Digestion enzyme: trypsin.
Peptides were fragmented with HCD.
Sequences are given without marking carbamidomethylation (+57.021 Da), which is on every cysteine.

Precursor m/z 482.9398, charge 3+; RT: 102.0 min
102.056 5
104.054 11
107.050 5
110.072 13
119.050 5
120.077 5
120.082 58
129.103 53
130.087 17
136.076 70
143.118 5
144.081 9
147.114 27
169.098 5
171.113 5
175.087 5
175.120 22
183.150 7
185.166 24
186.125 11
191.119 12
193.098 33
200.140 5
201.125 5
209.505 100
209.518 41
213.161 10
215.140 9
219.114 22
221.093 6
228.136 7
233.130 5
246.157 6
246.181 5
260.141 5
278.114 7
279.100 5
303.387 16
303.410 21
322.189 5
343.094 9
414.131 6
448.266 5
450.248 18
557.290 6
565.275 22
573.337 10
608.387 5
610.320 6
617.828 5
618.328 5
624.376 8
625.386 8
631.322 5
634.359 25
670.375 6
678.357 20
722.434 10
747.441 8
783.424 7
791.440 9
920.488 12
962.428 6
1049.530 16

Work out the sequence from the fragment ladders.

The precursor at m/z 482.9398, charge 3+, has a neutral mass of 1445.798 Da.

y fragments, read from the C-terminus, starting with one water and one proton (19.018):
y1 175.120: +156.102 = R
y2 322.189: +147.069 = F
y3 450.248: +128.059 = Q
y4 565.275: +115.027 = D
y5 678.357: +113.082 = L/I
y6 791.440: +113.083 = L/I
y7 920.488: +129.048 = E
y8 1049.530: +129.042 = E
Subtracting the last y ion from MH+: 397.27 = a gap, left open

Together the steps give [397.27 Da]EELLDQFR, with each open stretch written as its mass. Read L as L or I.

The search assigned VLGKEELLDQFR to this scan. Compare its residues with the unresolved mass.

397.27 = VLGK (calculated 397.269)
The whole peptide comes to 1445.788 Da, against 1445.798 measured.

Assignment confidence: 0.99
Assignments: 102.056 -> immonium E; 120.082 -> immonium F; 175.120 -> y_1; 185.166 -> a_2; 213.161 -> b_2; 322.189 -> y_2; 450.248 -> y_3; 565.275 -> y_4; 617.828 -> y_10++; 618.328 -> y_10++ isotope; 678.357 -> y_5; 791.440 -> y_6; 920.488 -> y_7; 1049.530 -> y_8